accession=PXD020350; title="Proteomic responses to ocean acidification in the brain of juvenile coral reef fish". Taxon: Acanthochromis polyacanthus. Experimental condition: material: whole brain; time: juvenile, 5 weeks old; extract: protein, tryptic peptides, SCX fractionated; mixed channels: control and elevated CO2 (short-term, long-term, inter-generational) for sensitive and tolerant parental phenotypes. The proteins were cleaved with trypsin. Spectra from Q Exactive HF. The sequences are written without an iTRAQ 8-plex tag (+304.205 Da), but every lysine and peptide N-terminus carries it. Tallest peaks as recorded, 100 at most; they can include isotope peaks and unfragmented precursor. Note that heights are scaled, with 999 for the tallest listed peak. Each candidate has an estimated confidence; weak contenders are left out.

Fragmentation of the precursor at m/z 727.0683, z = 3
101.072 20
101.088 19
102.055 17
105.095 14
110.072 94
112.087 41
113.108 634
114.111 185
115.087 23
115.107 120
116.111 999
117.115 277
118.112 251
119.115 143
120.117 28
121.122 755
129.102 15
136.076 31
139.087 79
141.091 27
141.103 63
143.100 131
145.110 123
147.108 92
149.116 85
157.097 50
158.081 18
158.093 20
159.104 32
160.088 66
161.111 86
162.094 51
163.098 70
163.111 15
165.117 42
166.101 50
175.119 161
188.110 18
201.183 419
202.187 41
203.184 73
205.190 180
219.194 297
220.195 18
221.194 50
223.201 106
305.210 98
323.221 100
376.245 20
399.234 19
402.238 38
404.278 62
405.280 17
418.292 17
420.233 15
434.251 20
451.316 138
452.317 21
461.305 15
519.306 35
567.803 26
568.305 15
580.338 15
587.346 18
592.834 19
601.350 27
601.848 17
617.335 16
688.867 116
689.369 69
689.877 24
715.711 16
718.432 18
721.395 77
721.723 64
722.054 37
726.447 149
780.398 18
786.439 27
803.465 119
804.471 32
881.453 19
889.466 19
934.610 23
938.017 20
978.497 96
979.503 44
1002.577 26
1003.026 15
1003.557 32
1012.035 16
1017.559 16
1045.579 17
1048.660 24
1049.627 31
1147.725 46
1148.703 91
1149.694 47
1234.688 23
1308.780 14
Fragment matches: [(102.06, "immonium E"), (112.09, "immonium R-NH3"), (113.11, "tag reporter"), (114.11, "tag reporter"), (115.11, "tag reporter"), (116.11, "tag reporter"), (117.12, "tag reporter"), (118.11, "tag reporter"), (119.12, "tag reporter"), (120.12, "tag reporter"), (121.12, "tag reporter"), (136.08, "immonium Y"), (158.09, "y1-NH3+"), (175.12, "y1+"), (305.21, "intact tag"), (399.23, "internal IER"), (402.24, "y3+"), (461.31, "b1+"), (567.80, "y9++"), (568.31, "y9++ iso1"), (592.83, "b7-NH3++"), (601.35, "b7++"), (601.85, "b7++ iso1"), (617.34, "y5+"), (688.87, "y11++"), (689.37, "y11++ iso1"), (689.88, "y11++ iso2"), (721.40, "prec-NH3+++"), (721.72, "prec-NH3+++ iso1"), (722.05, "prec-NH3+++ iso2"), (780.40, "y6+"), (786.44, "b4-NH3+"), (803.47, "b4+"), (804.47, "b4+ iso1"), (881.45, "y7+"), (889.47, "b12++"), (978.50, "y8+"), (979.50, "y8+ iso1"), (1003.03, "b14++"), (1045.58, "b6+")]
Top candidate: RNLDIERPTYTNLNR (confidence 99%)
Modified residues: only the fixed ones | Chemical formula: C86[13C]7H155N30[15N]O29 | Error: +0.8 ppm | Bonds covered: 9 of 14 | Precursor neutral mass: 2178.183 Da | Order taken from the database: N2-D4, I5-E6, T11-N12, L13-N14